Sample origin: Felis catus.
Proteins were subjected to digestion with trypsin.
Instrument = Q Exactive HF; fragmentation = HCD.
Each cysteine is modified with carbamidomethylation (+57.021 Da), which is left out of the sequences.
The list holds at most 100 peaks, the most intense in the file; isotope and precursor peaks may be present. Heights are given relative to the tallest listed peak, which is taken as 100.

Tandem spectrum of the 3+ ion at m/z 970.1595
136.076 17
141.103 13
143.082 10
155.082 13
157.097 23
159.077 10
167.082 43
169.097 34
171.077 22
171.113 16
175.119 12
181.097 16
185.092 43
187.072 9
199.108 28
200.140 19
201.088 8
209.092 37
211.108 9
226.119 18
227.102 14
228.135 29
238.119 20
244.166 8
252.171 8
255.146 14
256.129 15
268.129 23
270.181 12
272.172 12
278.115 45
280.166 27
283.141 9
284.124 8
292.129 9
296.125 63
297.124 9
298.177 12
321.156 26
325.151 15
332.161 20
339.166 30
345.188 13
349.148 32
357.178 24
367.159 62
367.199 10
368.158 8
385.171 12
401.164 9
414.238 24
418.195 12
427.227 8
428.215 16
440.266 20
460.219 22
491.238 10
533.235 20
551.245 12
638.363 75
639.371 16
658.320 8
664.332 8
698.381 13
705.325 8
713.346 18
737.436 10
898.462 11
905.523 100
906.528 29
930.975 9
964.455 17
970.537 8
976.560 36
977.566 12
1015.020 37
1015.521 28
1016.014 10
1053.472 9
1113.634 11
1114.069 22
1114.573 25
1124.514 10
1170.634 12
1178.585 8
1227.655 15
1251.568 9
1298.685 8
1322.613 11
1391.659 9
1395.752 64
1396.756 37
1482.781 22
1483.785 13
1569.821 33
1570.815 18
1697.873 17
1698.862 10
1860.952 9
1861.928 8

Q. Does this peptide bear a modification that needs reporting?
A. Nope.

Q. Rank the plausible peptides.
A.
#1 EPSAPSIPTPAYQSSPAGGHAPAVPTPAPR [99%]

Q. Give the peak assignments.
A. 136.076: imm(Y), 141.103: AP-CO internal, 157.097: PS-CO internal, 159.077: SA internal, 167.082: PS-H2O internal, 169.097: AP internal, 171.113: AV internal, 175.119: y1, 185.092: PS internal, 199.108: a2, 209.092: b2-H2O, 226.119: PAG internal, 227.102: b2, 238.119: PSA-H2O internal, 255.146: y2-NH3, 256.129: PSA internal, 272.172: y2, 280.166: PSI-H2O internal, 283.141: PAGG internal, 292.129: YQ internal, 296.125: b3-H2O, 298.177: PSI internal, 332.161: PAY internal, 357.178: a4, 367.159: b4-H2O, 367.199: PTPA internal, 385.171: b4, 440.266: y4, 460.219: PAYQ internal, 491.238: PAGGHA internal, 551.245: b6-H2O, 638.363: y6, 639.371: y6 13C, 658.320: PTPAYQ internal, 664.332: b7-H2O, 698.381: y15++, 737.436: y7, 905.523: y9, 906.528: y9 13C, 930.975: y19++, 976.560: y10, 977.566: y10 13C, 1015.020: y21++, 1015.521: y21++ 13C, 1114.069: y23++, 1114.573: y23++ 13C, 1170.634: y12, 1227.655: y13, 1298.685: y14, 1395.752: y15, 1396.756: y15 13C, 1482.781: y16, 1483.785: y16 13C, 1569.821: y17, 1570.815: y17 13C, 1697.873: y18, 1698.862: y18 13C, 1860.952: y19

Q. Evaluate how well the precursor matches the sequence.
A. Theoretical m/z = 970.1578, thus error = +1.8 ppm.

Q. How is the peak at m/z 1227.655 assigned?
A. The peak at m/z 1227.655 belongs to y13, i.e. the last 13 residues (GGHAPAVPTPAPR), charge 1+.

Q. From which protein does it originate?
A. BRO1 domain-containing protein (PDCD6IP, A0ABI7WBL9), residues 721 to 750.